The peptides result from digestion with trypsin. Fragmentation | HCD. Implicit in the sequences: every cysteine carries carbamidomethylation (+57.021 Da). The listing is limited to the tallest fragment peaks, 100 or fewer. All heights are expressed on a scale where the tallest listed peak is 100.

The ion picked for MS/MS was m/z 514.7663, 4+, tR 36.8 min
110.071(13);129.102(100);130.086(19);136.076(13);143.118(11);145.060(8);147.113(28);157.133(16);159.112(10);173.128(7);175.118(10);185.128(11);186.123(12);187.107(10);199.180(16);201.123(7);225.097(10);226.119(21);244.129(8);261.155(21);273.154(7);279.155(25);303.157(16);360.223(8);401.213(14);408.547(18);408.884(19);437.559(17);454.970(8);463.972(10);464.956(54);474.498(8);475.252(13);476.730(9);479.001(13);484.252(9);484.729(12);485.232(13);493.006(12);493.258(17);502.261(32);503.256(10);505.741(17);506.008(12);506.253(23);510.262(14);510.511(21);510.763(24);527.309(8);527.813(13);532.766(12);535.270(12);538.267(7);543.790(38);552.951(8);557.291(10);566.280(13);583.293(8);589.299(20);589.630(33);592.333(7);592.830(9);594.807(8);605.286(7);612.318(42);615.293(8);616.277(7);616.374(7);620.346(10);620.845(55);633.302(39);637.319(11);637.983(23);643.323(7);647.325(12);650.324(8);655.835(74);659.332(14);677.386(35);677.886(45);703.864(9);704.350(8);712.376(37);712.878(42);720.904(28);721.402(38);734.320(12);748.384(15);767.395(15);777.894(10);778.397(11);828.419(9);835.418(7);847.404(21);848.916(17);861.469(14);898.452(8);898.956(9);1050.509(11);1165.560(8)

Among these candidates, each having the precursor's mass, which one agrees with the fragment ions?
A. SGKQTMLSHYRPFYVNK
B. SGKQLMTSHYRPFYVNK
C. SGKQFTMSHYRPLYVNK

A, namely SGKQTMLSHYRPFYVNK.

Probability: 99%
Peak assignments: 110.071 (H immonium), 129.102 (y(1)-18), 130.086 (y(1)-17), 136.076 (Y immonium), 145.060 (b(2)), 147.113 (y(1)), 244.129 (y(2)-17), 261.155 (y(2)), 273.154 (b(3)), 360.223 (y(3)), 401.213 (b(4)), 408.547 (y(9)(3+)), 408.884 (y(9)(3+) M+1), 437.559 (y(10)(3+)), 475.252 (y(11)(3+)), 484.252 (b(5)-18), 485.232 (b(5)-17), 493.006 (y(16)(4+)), 493.258 (y(16)(4+) M+1), 502.261 (b(5)), 510.262 (precursor-18(4+)), 510.511 (precursor-17(4+)), 510.763 (precursor-17(4+) M+1), 535.270 (y(8)-17(2+)), 543.790 (y(8)(2+)), 566.280 (b(14)(3+)), 612.318 (y(9)(2+)), 615.293 (b(6)-18), 616.277 (b(6)-17), 633.302 (b(6)), 637.319 (b(16)(3+)), 647.325 (y(10)-17(2+)), 655.835 (y(10)(2+)), 703.864 (y(11)-17(2+)), 712.376 (y(11)(2+)), 712.878 (y(11)(2+) M+1), 777.894 (y(12)(2+)), 778.397 (y(12)(2+) M+1), 828.419 (y(13)(2+)), 848.916 (b(14)(2+)), 898.452 (b(15)(2+)), 898.956 (b(15)(2+) M+1)